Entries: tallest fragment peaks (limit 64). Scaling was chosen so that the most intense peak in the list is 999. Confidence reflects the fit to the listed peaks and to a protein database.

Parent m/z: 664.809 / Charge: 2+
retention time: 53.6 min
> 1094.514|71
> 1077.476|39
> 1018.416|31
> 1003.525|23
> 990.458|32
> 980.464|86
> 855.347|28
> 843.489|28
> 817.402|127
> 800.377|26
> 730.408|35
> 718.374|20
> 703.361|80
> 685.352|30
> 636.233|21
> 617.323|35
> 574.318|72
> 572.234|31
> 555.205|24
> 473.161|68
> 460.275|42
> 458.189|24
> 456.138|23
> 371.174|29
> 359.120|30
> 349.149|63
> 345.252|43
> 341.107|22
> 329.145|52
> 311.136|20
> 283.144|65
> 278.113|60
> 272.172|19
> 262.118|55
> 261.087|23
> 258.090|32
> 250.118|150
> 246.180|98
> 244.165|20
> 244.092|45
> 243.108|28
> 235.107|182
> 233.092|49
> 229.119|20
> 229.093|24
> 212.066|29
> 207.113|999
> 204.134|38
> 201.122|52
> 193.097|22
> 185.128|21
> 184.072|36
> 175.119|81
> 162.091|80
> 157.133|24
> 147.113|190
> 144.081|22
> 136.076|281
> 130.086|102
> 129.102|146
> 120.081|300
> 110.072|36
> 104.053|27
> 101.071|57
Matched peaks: y1 +K 147.113; y2 +V 246.180; y3 +V 345.252; y4 +D 460.275; y5 +N 574.318; y6 +E 703.361; y7 +N 817.402; y8 +Y 980.464; y9 +N 1094.514; b2 +SF 235.107; b3 +N 349.149; y1-H2O 129.102; y1-NH3 130.086; y6-H2O 685.352; y7-NH3 800.377; y9-NH3 1077.476; a2 207.113; int. NE 244.092; int. NY-CO 250.118; int. FN 262.118; int. NY 278.113; int. NDV 329.145; int. END-H2O 341.107; int. END 359.120; int. ENDV 458.189; int. NEND 473.161; imm. F 120.081; imm. Y 136.076
Top candidate: SFNYNENDVVK, probability 0.99
PTMs: none | Chemical formula: C58H85N15O21 | Backbone bonds with an ion: 9 of 10 | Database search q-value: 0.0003

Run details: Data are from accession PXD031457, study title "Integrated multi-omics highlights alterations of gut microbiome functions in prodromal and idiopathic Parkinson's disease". The sample: organism: human gut metagenome; material: feces. Enzyme used for proteolysis: trypsin. The mass spectrometer used for acquisition was Q Exactive HF.